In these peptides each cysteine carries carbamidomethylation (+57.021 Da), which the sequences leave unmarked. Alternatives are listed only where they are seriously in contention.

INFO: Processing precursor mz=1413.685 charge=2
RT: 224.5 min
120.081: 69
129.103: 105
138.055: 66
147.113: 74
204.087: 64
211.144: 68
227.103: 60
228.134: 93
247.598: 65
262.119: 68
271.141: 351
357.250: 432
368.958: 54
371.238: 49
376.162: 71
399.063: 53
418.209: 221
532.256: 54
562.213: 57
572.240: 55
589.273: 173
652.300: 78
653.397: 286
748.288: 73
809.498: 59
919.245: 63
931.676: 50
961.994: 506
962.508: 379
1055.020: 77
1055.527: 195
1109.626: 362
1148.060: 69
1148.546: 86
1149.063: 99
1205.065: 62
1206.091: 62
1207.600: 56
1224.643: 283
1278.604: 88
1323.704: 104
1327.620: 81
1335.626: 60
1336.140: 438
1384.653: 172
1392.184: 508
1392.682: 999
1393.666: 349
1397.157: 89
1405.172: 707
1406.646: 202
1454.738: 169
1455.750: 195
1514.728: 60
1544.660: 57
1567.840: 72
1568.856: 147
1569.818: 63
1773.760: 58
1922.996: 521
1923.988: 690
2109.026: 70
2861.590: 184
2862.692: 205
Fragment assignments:
m/z 147.11: y1+
m/z 357.25: y3+
m/z 653.40: y6+
m/z 809.50: y7+
m/z 1109.63: y9+
m/z 1224.64: y10+
m/z 1323.70: y11+
m/z 1454.74: y12+
m/z 1567.84: y13+
m/z 1923.00: y16+
m/z 961.99: y16++
m/z 2109.03: y18+
m/z 1055.02: y18++
m/z 1148.06: y20++
m/z 1205.07: y21++
m/z 1278.60: y22++
m/z 1335.63: y23++
m/z 271.14: b2+
m/z 418.21: b3+
m/z 532.26: b4+
m/z 589.27: b5+
m/z 1207.60: y10-NH3+
m/z 572.24: b5-NH3+
m/z 129.10: a1+
m/z 1405.17: parent-NH3++
m/z 211.14: internal PL
m/z 227.10: internal EP
m/z 262.12: internal NF
m/z 376.16: internal NFN
m/z 120.08: immonium F
m/z 1455.75: y12+ M+1
m/z 1923.99: y16+ M+1
Candidate: (carb)-LNFNGEGEPEELMVDNWRPAQPLK, probability 99%
Molecular formula: C124H188N34O40S | Theoretical neutral mass: 2825.3443 Da | Bond coverage: 16 of 23 | Protein: Carbonic anhydrase 2 (CA2, P00918) | Organism: Homo sapiens | Observed mass: 2825.355 Da | Residues the ladder does not order: G7-E8, P9-E11, N16-W17, P19-Q21, P22-L23

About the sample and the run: Sample source (organism): Homo sapiens. Conditions of this sample: material: cell line; strain: IGROV1. Digestion enzyme: trypsin. Fragmentation was done with HCD.